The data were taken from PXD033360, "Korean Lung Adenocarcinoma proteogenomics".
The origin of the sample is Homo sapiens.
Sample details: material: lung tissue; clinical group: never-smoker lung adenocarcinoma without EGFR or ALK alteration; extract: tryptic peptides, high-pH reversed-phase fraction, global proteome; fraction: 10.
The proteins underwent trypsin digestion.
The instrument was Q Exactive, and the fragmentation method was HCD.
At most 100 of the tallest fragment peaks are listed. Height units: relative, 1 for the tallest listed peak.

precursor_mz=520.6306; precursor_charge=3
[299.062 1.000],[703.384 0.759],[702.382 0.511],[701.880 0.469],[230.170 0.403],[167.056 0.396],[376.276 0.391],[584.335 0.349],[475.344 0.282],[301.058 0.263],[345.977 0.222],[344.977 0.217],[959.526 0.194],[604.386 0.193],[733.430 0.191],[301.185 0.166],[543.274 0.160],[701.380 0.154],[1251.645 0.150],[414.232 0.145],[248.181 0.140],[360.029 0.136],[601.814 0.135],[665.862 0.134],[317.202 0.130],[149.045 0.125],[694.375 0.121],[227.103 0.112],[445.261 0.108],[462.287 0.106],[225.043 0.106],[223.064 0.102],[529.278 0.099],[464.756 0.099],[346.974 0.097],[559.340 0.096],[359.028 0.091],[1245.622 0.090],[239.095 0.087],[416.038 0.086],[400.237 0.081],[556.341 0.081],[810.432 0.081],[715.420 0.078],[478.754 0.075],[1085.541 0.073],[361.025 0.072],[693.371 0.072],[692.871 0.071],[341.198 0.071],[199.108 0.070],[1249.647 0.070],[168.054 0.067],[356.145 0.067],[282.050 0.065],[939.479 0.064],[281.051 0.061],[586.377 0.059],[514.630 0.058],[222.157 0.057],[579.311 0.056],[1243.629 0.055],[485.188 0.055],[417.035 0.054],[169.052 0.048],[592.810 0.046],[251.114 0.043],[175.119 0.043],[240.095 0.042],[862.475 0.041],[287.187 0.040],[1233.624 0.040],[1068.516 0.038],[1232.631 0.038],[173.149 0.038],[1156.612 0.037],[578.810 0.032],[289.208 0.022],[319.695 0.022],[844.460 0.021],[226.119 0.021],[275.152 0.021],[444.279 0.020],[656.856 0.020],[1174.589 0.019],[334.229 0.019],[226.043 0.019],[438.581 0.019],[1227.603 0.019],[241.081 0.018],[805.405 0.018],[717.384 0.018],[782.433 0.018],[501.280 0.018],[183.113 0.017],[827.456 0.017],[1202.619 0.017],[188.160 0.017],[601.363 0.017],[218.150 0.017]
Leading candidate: [TMT6plex]-SQRPEEEVK[TMT6plex], very high
Modifications: a TMT 6/10/11-plex tag on the N-terminus and a TMT 6/10/11-plex tag on K9
Formula: C61[13C]8H116N16[15N]2O22
Monoisotopic mass: 1558.8721 Da
Precursor mass error: -1.3 ppm
Matched intensity: 32%
Backbone bonds with an ion: 8 of 8
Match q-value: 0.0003
Protein: TATA element modulatory factor (TMF1, P82094)
Location: 122-130
Organism: Homo sapiens
Observed mass: 1558.870 Da
Assignments: [(230.170, "intact tag"), (289.208, "a1"), (301.185, "b3^2+"), (317.202, "b1"), (341.198, "b4-NH3^2+"), (356.145, "internal PEE"), (376.276, "y1"), (414.232, "b5^2+"), (445.261, "b2"), (475.344, "y2"), (478.754, "b6^2+"), (485.188, "internal PEEE"), (514.630, "precursor-H2O^3+"), (543.274, "b7^2+"), (584.335, "b3-NH3"), (586.377, "y3-H2O"), (592.810, "b8^2+"), (601.363, "b3"), (604.386, "y3"), (715.420, "y4-H2O"), (733.430, "y4"), (810.432, "b5-NH3"), (827.456, "b5"), (844.460, "y5-H2O"), (862.475, "y5"), (939.479, "b6-NH3"), (959.526, "y6"), (1068.516, "b7-NH3"), (1085.541, "b7")]